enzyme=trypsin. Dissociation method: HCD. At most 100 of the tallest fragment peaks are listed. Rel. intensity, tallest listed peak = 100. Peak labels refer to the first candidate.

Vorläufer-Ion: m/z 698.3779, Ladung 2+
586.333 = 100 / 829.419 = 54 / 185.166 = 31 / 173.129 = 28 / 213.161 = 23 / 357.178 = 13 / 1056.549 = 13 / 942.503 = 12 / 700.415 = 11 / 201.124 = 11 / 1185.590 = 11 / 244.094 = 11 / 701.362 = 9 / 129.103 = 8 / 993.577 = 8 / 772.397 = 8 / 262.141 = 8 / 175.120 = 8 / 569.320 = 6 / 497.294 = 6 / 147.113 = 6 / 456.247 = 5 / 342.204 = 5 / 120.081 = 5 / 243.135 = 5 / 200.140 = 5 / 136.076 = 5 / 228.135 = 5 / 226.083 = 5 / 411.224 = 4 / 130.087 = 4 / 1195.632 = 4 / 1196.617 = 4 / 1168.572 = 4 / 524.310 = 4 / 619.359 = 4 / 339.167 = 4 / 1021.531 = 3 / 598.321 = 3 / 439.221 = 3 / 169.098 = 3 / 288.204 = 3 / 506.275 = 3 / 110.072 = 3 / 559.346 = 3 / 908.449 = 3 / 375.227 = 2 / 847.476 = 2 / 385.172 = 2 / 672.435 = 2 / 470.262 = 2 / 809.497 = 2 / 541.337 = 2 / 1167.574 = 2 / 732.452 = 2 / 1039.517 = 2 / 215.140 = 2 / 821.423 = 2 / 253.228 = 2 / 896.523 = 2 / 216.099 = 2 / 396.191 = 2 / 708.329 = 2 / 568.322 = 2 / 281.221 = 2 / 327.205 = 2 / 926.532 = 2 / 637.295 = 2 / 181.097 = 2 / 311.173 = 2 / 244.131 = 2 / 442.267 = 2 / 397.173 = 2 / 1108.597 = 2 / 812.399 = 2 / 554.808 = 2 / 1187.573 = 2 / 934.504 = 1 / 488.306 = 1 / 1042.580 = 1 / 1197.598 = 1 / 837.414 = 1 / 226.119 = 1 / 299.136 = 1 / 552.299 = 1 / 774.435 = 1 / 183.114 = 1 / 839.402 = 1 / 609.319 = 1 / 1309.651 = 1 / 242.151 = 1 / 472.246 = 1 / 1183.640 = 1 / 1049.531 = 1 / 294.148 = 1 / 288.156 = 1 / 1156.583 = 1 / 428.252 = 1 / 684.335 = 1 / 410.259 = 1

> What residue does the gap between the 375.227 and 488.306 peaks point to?
The gap amounts to 113.079; the matching residue is leucine or isoleucine (L/I) at residue mass 113.084.

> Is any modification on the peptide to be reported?
No.

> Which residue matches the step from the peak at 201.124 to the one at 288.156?
The two peaks differ by 87.032; this matches serine (S), residue mass 87.032.

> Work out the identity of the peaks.
a(2) (173.129), b(2) (201.124), y(1)-H2O (129.103), y(9) (993.577), y(2) (262.141), y(9)++ (497.294), y(1) (147.113), y(1)-NH3 (130.087), y(11) (1195.632), b(10) (1021.531), y(11)++ (598.321), H immonium (110.072), y(5) (559.346), b(9) (908.449), y(3) (375.227), b(4)-H2O (385.172), y(6) (672.435), y(7) (809.497), y(5)-H2O (541.337), y(8) (896.523), y(2)-H2O (244.131), y(10) (1108.597), y(10)++ (554.808), y(4) (488.306), b(8) (837.414), b(2)-H2O (183.114), b(3) (288.156)

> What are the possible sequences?
SLSDPSHLALIDK
Probability correct: 99%
Probably mixed in: VLENLGADPSNIR, 2+, precursor 699.37. Ions: y(1) (175.120), b(2) (213.161), y(2) (288.204), b(3) (342.204), b(4) (456.247), y(5) (586.333), y(6) (701.362), y(7) (772.397), y(8) (829.419), y(9) (942.503), y(10) (1056.549), y(11) (1185.590)